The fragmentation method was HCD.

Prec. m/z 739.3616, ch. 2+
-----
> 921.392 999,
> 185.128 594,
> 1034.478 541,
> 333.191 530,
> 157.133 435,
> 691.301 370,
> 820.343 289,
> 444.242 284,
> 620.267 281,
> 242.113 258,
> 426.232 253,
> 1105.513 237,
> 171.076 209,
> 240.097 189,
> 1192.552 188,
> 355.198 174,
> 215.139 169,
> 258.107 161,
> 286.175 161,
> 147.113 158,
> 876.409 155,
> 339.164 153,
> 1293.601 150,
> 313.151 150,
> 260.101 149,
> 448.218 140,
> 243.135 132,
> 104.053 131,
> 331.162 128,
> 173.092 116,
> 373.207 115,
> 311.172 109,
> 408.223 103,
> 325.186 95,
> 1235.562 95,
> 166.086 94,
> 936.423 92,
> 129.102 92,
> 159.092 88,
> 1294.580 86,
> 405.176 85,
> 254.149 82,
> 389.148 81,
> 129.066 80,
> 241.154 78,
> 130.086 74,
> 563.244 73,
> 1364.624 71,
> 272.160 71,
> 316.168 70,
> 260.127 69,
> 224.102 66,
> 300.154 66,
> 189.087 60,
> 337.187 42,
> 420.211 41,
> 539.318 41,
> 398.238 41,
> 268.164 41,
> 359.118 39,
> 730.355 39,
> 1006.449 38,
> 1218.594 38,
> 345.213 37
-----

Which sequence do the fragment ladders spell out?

The precursor is at m/z 739.3616, its charge is 2+, and its neutral mass is 1476.709 Da.

y ladder (C-terminus first), start = water + proton (19.018):
y1 147.113: +128.095 = K
y2 333.191: +186.078 = W
y3 448.218: +115.027 = D
y4 563.244: +115.026 = D
y5 620.267: +57.023 = G
y6 691.301: +71.034 = A
y7 820.343: +129.042 = E
y8 921.392: +101.049 = T
y9 1034.478: +113.086 = L/I
y10 1105.513: +71.035 = A
y11 1192.552: +87.039 = S
y12 1293.601: +101.049 = T
y13 1364.624: +71.023 = A
Delta (MH+ - last y): 113.09 = L/I

b ladder, starting at 1.007 for a proton, read from the N-terminus:
b2 185.128: +184.121 = a gap that may be A + L/I (this step gives no order)
b3 286.175: +101.047 = T
b4 373.207: +87.032 = S
b5 444.242: +71.035 = A

The sequence assigned to this spectrum is LATSAITEAGDDWK, and its computed mass is 1476.710 Da. The masses do not tell L from I, so that choice is not read from the ladders.

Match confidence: 99%
What each peak is: 129.066 (internal-AG) | 129.102 (y1-H2O+) | 130.086 (y1-NH3+) | 147.113 (y1+) | 157.133 (a2+) | 159.092 (Imm-W) | 171.076 (internal-TS-H2O) | 173.092 (internal-AT) | 185.128 (b2+) | 189.087 (internal-TS) | 215.139 (internal-IT) | 240.097 (internal-EAG-H2O) | 254.149 (internal-SAI-H2O) | 258.107 (internal-EAG) | 268.164 (b3-H2O+) | 272.160 (internal-SAI) | 286.175 (b3+) | 316.168 (y2-NH3+) | 331.162 (internal-ATSA) | 333.191 (y2+) | 345.213 (a4+) | 355.198 (b4-H2O+) | 359.118 (internal-AGDD) | 373.207 (b4+) | 426.232 (b5-H2O+) | 444.242 (b5+) | 448.218 (y3+) | 539.318 (b6-H2O+) | 563.244 (y4+) | 620.267 (y5+) | 691.301 (y6+) | 730.355 (prec-H2O++) | 820.343 (y7+) | 921.392 (y8+) | 1034.478 (y9+) | 1105.513 (y10+) | 1192.552 (y11+) | 1293.601 (y12+) | 1364.624 (y13+)